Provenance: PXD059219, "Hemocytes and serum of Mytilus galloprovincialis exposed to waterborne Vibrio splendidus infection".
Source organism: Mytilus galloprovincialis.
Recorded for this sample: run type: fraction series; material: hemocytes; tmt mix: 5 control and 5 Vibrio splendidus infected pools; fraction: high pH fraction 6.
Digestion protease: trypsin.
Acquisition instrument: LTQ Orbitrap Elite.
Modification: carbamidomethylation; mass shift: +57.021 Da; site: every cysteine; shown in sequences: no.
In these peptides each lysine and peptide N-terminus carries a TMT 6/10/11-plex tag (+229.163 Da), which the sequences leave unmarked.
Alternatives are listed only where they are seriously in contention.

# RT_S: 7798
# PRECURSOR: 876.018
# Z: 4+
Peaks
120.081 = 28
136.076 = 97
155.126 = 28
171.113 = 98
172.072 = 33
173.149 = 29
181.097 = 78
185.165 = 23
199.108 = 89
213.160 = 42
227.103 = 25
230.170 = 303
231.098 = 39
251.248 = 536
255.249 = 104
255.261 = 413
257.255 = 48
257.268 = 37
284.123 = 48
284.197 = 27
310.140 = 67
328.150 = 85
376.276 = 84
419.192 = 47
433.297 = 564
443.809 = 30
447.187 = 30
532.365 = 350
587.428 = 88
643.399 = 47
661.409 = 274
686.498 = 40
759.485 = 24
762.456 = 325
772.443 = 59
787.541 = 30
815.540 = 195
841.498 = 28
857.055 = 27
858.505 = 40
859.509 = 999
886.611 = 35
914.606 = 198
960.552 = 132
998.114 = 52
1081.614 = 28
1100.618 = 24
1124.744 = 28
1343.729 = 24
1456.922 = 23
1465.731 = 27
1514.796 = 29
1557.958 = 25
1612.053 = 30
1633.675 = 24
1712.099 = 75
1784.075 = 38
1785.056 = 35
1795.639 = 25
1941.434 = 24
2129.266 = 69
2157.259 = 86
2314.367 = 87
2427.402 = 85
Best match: KVEVPLKETPEGYVGNLTPTEVGK (99%)
Modified residues: only the fixed ones | Explained intensity: 68% | Backbone bonds with an ion: 15 of 23 | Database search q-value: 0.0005 | From protein: Calponin-homology (CH) domain-containing protein (MGAL_10B092334B, A0A8B6CEG0) | Protein's organism: Mytilus galloprovincialis | Measured neutral mass: 3500.043 Da | Residues whose order the peaks leave open: P5-L6, K7-T9, P10-G12, Y13-G15, N16-L17
Peak labels: imm Y = 136.076, int TP-28 = 171.113, int GN = 172.072, int TP-18 = 181.097, int TP = 199.108, int PE = 227.103, intact tag = 230.170, int ET = 231.098, int PEG = 284.123, int ETP-18 = 310.140, int ETP = 328.150, y1 = 376.276, y2 = 433.297, int PEGY = 447.187, y3 = 532.365, b1 = 587.428, y4-18 = 643.399, y4 = 661.409, b2 = 686.498, y5 = 762.456, a3 = 787.541, b3 = 815.540, y6-18 = 841.498, y6 = 859.509, a4 = 886.611, b4 = 914.606, y7 = 960.552, b12(2+) = 998.114, b6 = 1124.744, b9 = 1712.099, b15 = 2314.367